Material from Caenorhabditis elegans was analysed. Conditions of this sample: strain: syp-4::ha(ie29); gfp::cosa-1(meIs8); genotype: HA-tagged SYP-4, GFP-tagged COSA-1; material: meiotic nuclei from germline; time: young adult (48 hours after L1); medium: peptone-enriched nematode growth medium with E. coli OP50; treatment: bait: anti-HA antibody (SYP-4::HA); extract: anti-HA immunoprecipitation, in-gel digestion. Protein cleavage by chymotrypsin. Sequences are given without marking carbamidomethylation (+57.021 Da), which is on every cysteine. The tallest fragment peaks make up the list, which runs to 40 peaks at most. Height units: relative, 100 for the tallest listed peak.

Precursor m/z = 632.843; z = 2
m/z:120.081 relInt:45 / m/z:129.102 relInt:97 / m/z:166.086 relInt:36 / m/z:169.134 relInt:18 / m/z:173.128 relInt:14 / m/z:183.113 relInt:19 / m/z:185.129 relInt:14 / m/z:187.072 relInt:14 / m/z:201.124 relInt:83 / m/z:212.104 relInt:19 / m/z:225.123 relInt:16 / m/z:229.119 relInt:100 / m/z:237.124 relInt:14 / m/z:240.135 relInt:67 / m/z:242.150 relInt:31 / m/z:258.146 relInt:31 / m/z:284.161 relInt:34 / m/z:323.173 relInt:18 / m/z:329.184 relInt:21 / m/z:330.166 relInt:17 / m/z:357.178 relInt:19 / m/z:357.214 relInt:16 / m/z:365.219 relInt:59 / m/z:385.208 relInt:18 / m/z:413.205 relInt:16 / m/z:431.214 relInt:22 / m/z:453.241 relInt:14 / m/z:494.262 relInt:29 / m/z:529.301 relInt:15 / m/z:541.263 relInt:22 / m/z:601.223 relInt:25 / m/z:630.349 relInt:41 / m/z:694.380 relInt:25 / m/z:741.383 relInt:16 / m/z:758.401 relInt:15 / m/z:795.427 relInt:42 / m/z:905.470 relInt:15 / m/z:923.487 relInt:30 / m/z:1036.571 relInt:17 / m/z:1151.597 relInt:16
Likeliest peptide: LDIQTTVEKAF
Confidence: secure, 99%
PTMs: none
Molecular formula: C57H93N13O19
Monoisotopic mass: 1263.6711 Da
Bond coverage: 9 of 10
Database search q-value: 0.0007
Species: Caenorhabditis elegans
Observed mass: 1263.671 Da
Explained peaks:
m/z:120.081 relInt:45 ion:immonium F / m/z:129.102 relInt:97 ion:unassigned / m/z:166.086 relInt:36 ion:y1 / m/z:169.134 relInt:18 ion:unassigned / m/z:173.128 relInt:14 ion:unassigned / m/z:183.113 relInt:19 ion:unassigned / m/z:185.129 relInt:14 ion:unassigned / m/z:187.072 relInt:14 ion:unassigned / m/z:201.124 relInt:83 ion:a2 / m/z:212.104 relInt:19 ion:unassigned / m/z:225.123 relInt:16 ion:unassigned / m/z:229.119 relInt:100 ion:b2 / m/z:237.124 relInt:14 ion:y2 / m/z:240.135 relInt:67 ion:internal-EK-H2O / m/z:242.150 relInt:31 ion:internal-IQ / m/z:258.146 relInt:31 ion:internal-EK / m/z:284.161 relInt:34 ion:unassigned / m/z:323.173 relInt:18 ion:unassigned / m/z:329.184 relInt:21 ion:internal-EKA / m/z:330.166 relInt:17 ion:internal-TVE / m/z:357.178 relInt:19 ion:internal-DIQ / m/z:357.214 relInt:16 ion:internal-VEK / m/z:365.219 relInt:59 ion:y3 / m/z:385.208 relInt:18 ion:unassigned / m/z:413.205 relInt:16 ion:unassigned / m/z:431.214 relInt:22 ion:internal-TTVE / m/z:453.241 relInt:14 ion:unassigned / m/z:494.262 relInt:29 ion:y4 / m/z:529.301 relInt:15 ion:unassigned / m/z:541.263 relInt:22 ion:unassigned / m/z:601.223 relInt:25 ion:unassigned / m/z:630.349 relInt:41 ion:unassigned / m/z:694.380 relInt:25 ion:y6 / m/z:741.383 relInt:16 ion:unassigned / m/z:758.401 relInt:15 ion:unassigned / m/z:795.427 relInt:42 ion:y7 / m/z:905.470 relInt:15 ion:y8-H2O / m/z:923.487 relInt:30 ion:y8 / m/z:1036.571 relInt:17 ion:y9 / m/z:1151.597 relInt:16 ion:y10